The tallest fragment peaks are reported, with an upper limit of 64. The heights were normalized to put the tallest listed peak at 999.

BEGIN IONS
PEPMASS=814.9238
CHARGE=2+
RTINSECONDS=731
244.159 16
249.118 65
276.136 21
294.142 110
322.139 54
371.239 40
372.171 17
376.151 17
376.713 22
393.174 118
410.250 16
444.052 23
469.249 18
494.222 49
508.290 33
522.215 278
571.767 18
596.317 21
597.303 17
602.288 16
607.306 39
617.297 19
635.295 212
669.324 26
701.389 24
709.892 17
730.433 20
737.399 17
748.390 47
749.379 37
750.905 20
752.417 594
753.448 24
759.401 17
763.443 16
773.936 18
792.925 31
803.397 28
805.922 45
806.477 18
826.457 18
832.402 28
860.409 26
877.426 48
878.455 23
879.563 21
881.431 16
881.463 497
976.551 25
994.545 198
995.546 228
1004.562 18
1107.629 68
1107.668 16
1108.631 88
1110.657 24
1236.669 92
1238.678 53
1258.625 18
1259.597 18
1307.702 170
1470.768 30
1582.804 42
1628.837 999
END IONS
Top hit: [Carbamidomethyl]-TYAEILEPFHPVR (medium, 80%)
Observed mass: 1627.833 Da
Marked peaks: y3 = 371.239, y6 = 752.417, y6++ = 376.713, y7 = 881.463, y8 = 994.545, y9 = 1107.629, y10 = 1236.669, y11 = 1307.702, y12 = 1470.768, b2 = 322.139, b3 = 393.174, b4 = 522.215, b5 = 635.295, b6 = 748.390, b7 = 877.426, b5-H2O = 617.297, b11-H2O++ = 669.324, a2 = 294.142, a4 = 494.222, a5 = 607.306, p-H2O++ = 805.922, p = 1628.837, y8 iso1 = 995.546, y9 iso1 = 1108.631

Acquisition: Biological source: Mus musculus. Sample conditions: material: sperm; genotype: wild type; extract: urea lysate, trypsin digest. Proteolysis: trypsin. Which instrument? timsTOF Pro.